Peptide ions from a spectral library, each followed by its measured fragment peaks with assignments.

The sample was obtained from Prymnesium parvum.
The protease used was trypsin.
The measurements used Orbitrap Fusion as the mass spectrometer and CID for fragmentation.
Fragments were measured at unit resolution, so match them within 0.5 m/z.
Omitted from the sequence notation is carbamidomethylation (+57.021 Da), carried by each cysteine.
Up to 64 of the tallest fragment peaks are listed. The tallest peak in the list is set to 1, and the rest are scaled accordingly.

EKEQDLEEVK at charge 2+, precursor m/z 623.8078
207.12: 0.022
221.17: 0.121
222.48: 0.023
240.14: 0.072 [b2-H2O]
246.18: 0.069 [y2]
295.11: 0.082
301.32: 0.034
312.03: 0.036
330.08: 0.025
351.38: 0.023
369.12: 0.072 [b3-H2O]
375.10: 0.030 [y3]
387.15: 0.022 [b3]
398.37: 0.040
416.20: 0.033
419.63: 0.025
421.04: 0.115
443.11: 0.021
450.16: 0.024
473.10: 0.032
494.82: 0.021
502.71: 0.105
504.42: 0.065 [y4]
509.22: 0.021
522.74: 0.020
525.28: 0.023
550.64: 0.029
559.13: 0.034
559.67: 0.030
560.20: 0.024
570.24: 0.028
572.21: 0.024
588.42: 0.083
589.17: 0.038
596.43: 0.024
600.13: 0.030
602.28: 0.023
606.32: 0.414
607.21: 0.250
612.22: 0.045 [b5-H2O]
614.82: 1.000 [p-H2O 2+]
615.43: 0.519
617.46: 0.053 [y5]
647.40: 0.021
660.31: 0.095
725.31: 0.034 [b6-H2O]
726.39: 0.021
732.57: 0.039
760.35: 0.023
827.43: 0.131
832.33: 0.056
860.41: 0.047 [y7]
861.38: 0.022 [y7 13C]
947.42: 0.071
989.49: 0.109 [y8]
990.40: 0.041 [y8 13C]
1001.36: 0.043 [b8]
1001.71: 0.028
1004.45: 0.037
1018.51: 0.024
1082.24: 0.024
1082.67: 0.025
1100.38: 0.031
1101.59: 0.025
Probability correct: 99%

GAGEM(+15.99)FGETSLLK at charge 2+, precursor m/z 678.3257
256.04: 0.089
260.23: 0.147 [y2]
299.03: 0.081
315.13: 0.098 [b4]
327.16: 0.210
345.16: 0.213
373.23: 0.146 [y3]
398.12: 0.181
459.21: 0.268
460.30: 0.249 [y4]
462.18: 0.105 [b5]
494.39: 0.082
495.35: 0.095
506.74: 0.307
513.46: 0.104
521.19: 0.119
530.29: 0.255
542.30: 0.134
561.40: 0.242 [y5]
566.49: 0.099
584.30: 0.374
585.87: 0.123 [y10 2+]
591.31: 0.189 [b6-H2O]
592.32: 0.540
592.81: 0.211
609.27: 0.259 [b6]
609.78: 0.079
614.32: 0.225 [y11 2+]
614.93: 0.114
634.43: 0.080
638.03: 0.079
646.36: 0.130
652.33: 0.121
659.37: 0.297
660.40: 0.273
660.87: 0.222
661.32: 0.160
663.17: 0.095
663.81: 0.106
666.20: 0.089 [b7]
669.27: 0.652
669.77: 0.946 [p-H2O 2+]
672.42: 0.112 [y6-H2O]
697.22: 0.101
747.52: 0.529 [y7]
748.34: 0.110 [y7 13C]
772.44: 0.445
773.41: 0.332
774.33: 0.090
826.41: 0.118
843.46: 0.103
844.43: 0.166
844.98: 0.083
894.52: 0.615 [y8]
895.46: 0.237 [y8 13C]
897.39: 0.208
958.49: 0.186
958.81: 0.104
1012.62: 1.000
1041.60: 0.215 [y9]
1042.54: 0.171 [y9 13C]
1096.38: 0.106 [b11]
1209.55: 0.094 [b12]
1210.54: 0.121
Probability correct: 99%

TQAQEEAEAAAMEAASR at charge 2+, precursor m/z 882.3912
288.24: 0.056
333.11: 0.045 [y3]
404.37: 0.043 [y4]
488.31: 0.048
533.13: 0.044 [y5]
552.24: 0.114
570.23: 0.070
613.20: 0.063
638.40: 0.078
646.36: 0.044 [y6-H2O]
664.27: 0.138 [y6]
672.56: 0.051
677.90: 0.054
683.11: 0.063
684.45: 0.045
694.88: 0.046
700.26: 0.098
701.25: 0.122
701.59: 0.079
732.86: 1.000
733.27: 0.139
735.28: 0.129 [y7]
747.41: 0.128
749.33: 0.056
754.30: 0.083
759.28: 0.082
760.35: 0.079
765.24: 0.066
768.43: 0.074
797.06: 0.048
803.43: 0.058
804.74: 0.057
805.69: 0.056
806.39: 0.078 [y8]
814.76: 0.046
828.84: 0.057
829.43: 0.080
832.59: 0.186
841.43: 0.059
850.86: 0.045
863.82: 0.072
864.48: 0.148
865.00: 0.083
873.40: 0.201 [p-H2O 2+]
873.85: 0.106
877.45: 0.099 [y9]
945.13: 0.057
965.76: 0.068
971.30: 0.044
979.49: 0.049
998.46: 0.117
1005.61: 0.088
1006.53: 0.152 [y10]
1007.44: 0.131
1018.05: 0.061
1018.70: 0.063
1029.18: 0.109 [b10]
1075.30: 0.087
1075.68: 0.117
1077.68: 0.055
1206.64: 0.076 [y12]
1464.63: 0.236
1464.96: 0.151
1503.95: 0.062
Probability correct: 99%

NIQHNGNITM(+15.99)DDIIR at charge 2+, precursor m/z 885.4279
356.15: 0.070 [b3]
401.29: 0.194 [y3]
476.32: 0.069 [b4-NH3]
493.19: 0.138 [b4]
516.34: 0.230 [y4]
517.30: 0.067 [y4 13C]
607.16: 0.057
607.50: 0.052 [b5]
631.38: 0.059 [y5]
654.77: 0.463
655.34: 1.000
655.87: 0.344
656.29: 0.229
673.80: 0.059
675.81: 0.070
699.57: 0.047
707.81: 0.171 [y12 2+]
708.44: 0.111
746.95: 0.062
762.94: 0.204 [y13-H2O 2+]
763.35: 0.080
763.68: 0.117
771.75: 0.052
772.19: 0.057
778.33: 0.092 [b7 or y6]
815.42: 0.146
833.49: 0.071
844.95: 0.157
845.50: 0.106
853.47: 0.751
854.01: 0.455
854.86: 0.086
855.45: 0.057
867.44: 0.094
867.92: 0.081
868.44: 0.163
868.94: 0.075
876.36: 0.223
876.92: 0.607 [p-H2O 2+]
877.41: 0.386 [p-NH3 2+]
879.44: 0.110 [y7]
891.58: 0.121 [b8]
892.36: 0.050
955.64: 0.052
992.47: 0.119 [b9 or y8]
1042.52: 0.053
1100.01: 0.051
1163.57: 0.336 [y10]
1164.51: 0.060 [y10 13C]
1214.61: 0.062
1254.61: 0.109 [b11]
1255.62: 0.060 [b11 13C]
1277.64: 0.379 [y11]
1278.01: 0.052
1278.56: 0.215
1308.54: 0.047
1344.63: 0.499
1345.62: 0.547
1346.59: 0.565
1347.65: 0.288
1369.83: 0.073
1370.64: 0.099
1414.73: 0.197 [y12]
1415.70: 0.147 [y12 13C]
Probability correct: 99%

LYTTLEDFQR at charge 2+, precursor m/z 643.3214
249.12: 0.142 [a2]
250.15: 0.053
277.14: 0.136 [b2]
278.02: 0.044
303.21: 0.076 [y2]
343.16: 0.058
369.18: 0.042
378.28: 0.095 [b3]
379.23: 0.070
450.29: 0.054 [y3]
451.26: 0.054 [a4]
461.26: 0.072 [b4-H2O]
479.28: 0.039 [b4]
496.79: 0.040
505.73: 0.076
518.23: 0.054
529.24: 0.135
546.24: 0.040
556.21: 0.041
557.46: 0.047
565.38: 0.166 [y4]
566.26: 0.106
574.35: 0.089 [b5-H2O]
575.34: 0.121
592.38: 0.126 [b5]
593.27: 0.138
612.95: 0.060
625.79: 0.180
626.26: 0.177
629.19: 0.045
631.30: 0.069
632.42: 0.073
634.78: 1.000 [p-H2O 2+]
635.31: 0.418 [p-NH3 2+]
635.81: 0.053
655.49: 0.040
657.35: 0.094
686.27: 0.041
694.40: 0.316 [y5]
695.30: 0.311
696.24: 0.081
703.22: 0.040
704.44: 0.034
722.48: 0.055
745.36: 0.046
759.46: 0.095
770.45: 0.060
801.31: 0.052
807.63: 0.046
808.40: 0.121
817.51: 0.050
829.64: 0.039
895.51: 0.057
901.43: 0.045
908.46: 0.082 [y7]
909.50: 0.139
1009.42: 0.055
1010.58: 0.368
1011.54: 0.099
1015.73: 0.034
1044.67: 0.034
1059.59: 0.035
1060.77: 0.046
1112.46: 0.061
Probability correct: 99%

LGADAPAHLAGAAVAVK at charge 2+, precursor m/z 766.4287
317.29: 0.066 [y3]
330.22: 0.106
332.15: 0.062
357.05: 0.077 [b4]
400.26: 0.071
420.22: 0.110
428.24: 0.141 [b5]
429.12: 0.066
487.41: 0.066 [y5]
503.20: 0.248
503.56: 0.062
552.79: 0.183 [y12 2+]
553.34: 0.159
588.25: 0.396 [y13 2+]
588.83: 0.258
602.19: 0.128
608.40: 0.072 [b14 2+]
608.90: 0.076
615.32: 0.188 [y7]
616.42: 0.069 [y7 13C]
622.71: 0.085
623.32: 0.228
643.81: 0.085 [b15 2+]
645.90: 0.073 [y14 2+]
656.28: 0.358
657.66: 0.063
681.42: 0.158 [y15 2+]
681.89: 0.061
686.44: 0.458 [y8]
696.04: 0.068
709.87: 0.070 [y16 2+]
714.86: 0.062
733.22: 0.112
734.30: 0.077
735.90: 0.094
748.33: 0.193
748.72: 0.123
749.40: 0.102
757.35: 0.146 [p-H2O 2+]
757.83: 0.285
758.35: 0.127
759.35: 0.072
797.30: 0.104
799.52: 0.160 [y9]
846.41: 0.248 [b9]
847.37: 0.069 [b9 13C]
859.30: 0.087
877.45: 0.146
917.42: 0.151 [b10]
936.56: 0.093 [y10]
1007.66: 0.082 [y11]
1048.50: 0.097
1049.46: 0.075
1104.65: 1.000 [y12]
1105.57: 0.214 [y12 13C]
1116.69: 0.065 [b13]
1117.52: 0.073
1175.75: 0.104 [y13]
1176.78: 0.086 [y13 13C]
1215.70: 0.169 [b14]
1286.77: 0.150 [b15]
1287.74: 0.135 [b15 13C]
1385.78: 0.090 [b16]
1386.75: 0.070 [b16 13C]
Probability correct: 99%